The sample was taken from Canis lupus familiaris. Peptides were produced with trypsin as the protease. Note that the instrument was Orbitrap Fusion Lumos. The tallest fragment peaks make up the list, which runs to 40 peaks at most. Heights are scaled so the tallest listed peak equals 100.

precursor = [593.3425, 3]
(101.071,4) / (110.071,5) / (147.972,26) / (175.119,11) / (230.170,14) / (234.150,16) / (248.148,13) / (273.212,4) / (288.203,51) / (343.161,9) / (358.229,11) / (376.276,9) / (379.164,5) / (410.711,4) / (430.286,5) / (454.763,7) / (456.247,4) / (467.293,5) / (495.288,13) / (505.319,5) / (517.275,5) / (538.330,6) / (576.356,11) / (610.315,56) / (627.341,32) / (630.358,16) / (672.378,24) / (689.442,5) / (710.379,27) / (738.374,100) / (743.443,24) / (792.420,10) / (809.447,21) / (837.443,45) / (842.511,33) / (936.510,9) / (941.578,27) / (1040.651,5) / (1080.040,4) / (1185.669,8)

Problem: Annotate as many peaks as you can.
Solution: 175.119 (y1 +R), 288.203 (y2 +I), 517.275 (y4 +ND), 630.358 (y5 +L), 743.443 (y6 +L), 842.511 (y7 +V), 941.578 (y8 +V), 1040.651 (y9 +V), 358.229 (b2 +(tmt)-AG), 495.288 (b3 +H), 248.148 (b3(2+)), 610.315 (b4 +D), 738.374 (b5 +Q), 837.443 (b6 +V), 936.510 (b7 +V), 410.711 (b6-NH3(2+)), 273.212 (a1), 467.293 (a3), 710.379 (a5), 809.447 (a6), 343.161 (DQV internal), 456.247 (LLND internal), 101.071 (imm(Q)), 110.071 (imm(H)), 230.170 (tag ion)

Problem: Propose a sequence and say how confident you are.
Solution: (tmt)-AGHDQVVVLLNDIR
Reliability: 99%
Other contenders: none close

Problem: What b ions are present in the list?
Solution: b2, b3, b4, b5, b6 and b7.

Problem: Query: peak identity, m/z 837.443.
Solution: It is b6 at m/z 837.443: the first 6 residues (AGHDQV), charge 1+.

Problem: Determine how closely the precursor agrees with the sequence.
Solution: The calculated m/z equals 593.3423; accordingly, the error equals +0.4 ppm.

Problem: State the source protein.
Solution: Essential for reactive oxygen species protein (CYBC1, A0A8C0Q6S1), residues 95 to 108.